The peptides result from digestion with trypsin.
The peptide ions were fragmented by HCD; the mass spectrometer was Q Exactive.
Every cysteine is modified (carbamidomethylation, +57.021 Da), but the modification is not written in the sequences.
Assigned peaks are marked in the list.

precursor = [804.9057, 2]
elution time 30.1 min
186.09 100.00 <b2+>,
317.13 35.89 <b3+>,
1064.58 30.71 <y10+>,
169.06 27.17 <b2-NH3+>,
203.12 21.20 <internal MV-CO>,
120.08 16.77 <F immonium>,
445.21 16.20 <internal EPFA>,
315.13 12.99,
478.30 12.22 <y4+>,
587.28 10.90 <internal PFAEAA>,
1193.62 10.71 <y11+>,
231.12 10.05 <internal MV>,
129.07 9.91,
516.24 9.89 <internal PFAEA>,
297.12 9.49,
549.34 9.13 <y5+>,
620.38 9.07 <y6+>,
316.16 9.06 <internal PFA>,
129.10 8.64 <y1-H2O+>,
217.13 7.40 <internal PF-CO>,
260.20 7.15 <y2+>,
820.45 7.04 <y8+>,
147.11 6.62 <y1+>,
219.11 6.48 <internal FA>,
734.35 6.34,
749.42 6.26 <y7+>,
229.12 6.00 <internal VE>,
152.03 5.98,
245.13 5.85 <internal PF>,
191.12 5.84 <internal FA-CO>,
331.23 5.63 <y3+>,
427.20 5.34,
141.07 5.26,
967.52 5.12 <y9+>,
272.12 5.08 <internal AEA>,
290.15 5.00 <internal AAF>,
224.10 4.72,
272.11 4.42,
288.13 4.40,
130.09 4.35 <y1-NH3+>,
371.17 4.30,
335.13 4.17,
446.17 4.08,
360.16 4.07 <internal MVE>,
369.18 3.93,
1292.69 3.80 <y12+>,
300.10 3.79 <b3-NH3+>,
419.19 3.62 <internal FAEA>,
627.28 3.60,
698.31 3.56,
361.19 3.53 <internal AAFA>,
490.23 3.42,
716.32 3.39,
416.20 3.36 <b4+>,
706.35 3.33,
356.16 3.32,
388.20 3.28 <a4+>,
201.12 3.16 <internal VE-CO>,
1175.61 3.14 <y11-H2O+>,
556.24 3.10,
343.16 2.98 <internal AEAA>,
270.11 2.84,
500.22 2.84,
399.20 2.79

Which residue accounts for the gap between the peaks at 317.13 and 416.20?
Gap 99.07: valine (V), residue mass 99.07.

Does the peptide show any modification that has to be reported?
Modifications to report: none.

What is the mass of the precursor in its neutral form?
1607.797 Da, found by subtracting 1.00728 from the m/z and multiplying the difference by 2.

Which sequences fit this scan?
GQMVEPFAEAAFALK
Probability: 99%

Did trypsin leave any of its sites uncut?
No, none.